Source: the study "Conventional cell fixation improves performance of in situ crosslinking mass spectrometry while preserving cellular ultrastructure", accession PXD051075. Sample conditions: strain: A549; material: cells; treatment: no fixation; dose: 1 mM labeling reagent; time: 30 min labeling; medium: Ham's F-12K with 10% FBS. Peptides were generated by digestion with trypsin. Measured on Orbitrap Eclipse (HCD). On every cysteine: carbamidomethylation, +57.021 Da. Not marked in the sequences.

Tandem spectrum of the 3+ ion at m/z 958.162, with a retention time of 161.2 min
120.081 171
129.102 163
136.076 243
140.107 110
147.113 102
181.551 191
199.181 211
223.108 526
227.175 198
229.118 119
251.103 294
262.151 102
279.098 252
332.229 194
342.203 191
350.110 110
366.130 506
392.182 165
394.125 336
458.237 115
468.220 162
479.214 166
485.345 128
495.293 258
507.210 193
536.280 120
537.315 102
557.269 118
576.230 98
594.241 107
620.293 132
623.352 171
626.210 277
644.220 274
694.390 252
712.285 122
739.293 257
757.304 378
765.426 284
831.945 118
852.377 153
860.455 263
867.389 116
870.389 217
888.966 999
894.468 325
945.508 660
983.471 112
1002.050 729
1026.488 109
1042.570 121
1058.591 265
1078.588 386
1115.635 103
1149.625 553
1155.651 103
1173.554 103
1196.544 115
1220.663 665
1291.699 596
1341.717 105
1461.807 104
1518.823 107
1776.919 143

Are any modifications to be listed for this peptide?
Yes, it carries propionylation on K20.

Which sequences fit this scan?
SYDYDLIIIGGGSGGLAAAK[Propionyl]EAAQYGKK (90%)

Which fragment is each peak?
y1: 147.11
y3: 332.23
y4: 495.29
y5: 623.35
y6: 694.39
y7: 765.43
y8: 894.47
y9: 1078.59
y10: 1149.63
y11: 1220.66
y12: 1291.70
y14: 1461.81
y15: 1518.82
y17²⁺: 831.95
y18²⁺: 860.46
y19: 1776.92
y19²⁺: 888.97
y20²⁺: 945.51
y21²⁺: 1002.05
y22²⁺: 1058.59
b2: 251.10
b3: 366.13
b5: 644.22
b6: 757.30
b7: 870.39
b8: 983.47
y1-H2O: 129.10
b5-H2O: 626.21
b6-H2O: 739.29
b7-H2O: 852.38
a2: 223.11
LI-CO internal: 199.18
LI internal: 227.18
DL internal: 229.12
YD internal: 279.10
DLI internal: 342.20
YDL internal: 392.18
DYD internal: 394.13
DYDL internal: 507.21
imm Y: 136.08

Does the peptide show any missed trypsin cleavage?
1 in total, after K27.

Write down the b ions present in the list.
b2, b3, b5, b6, b7 and b8.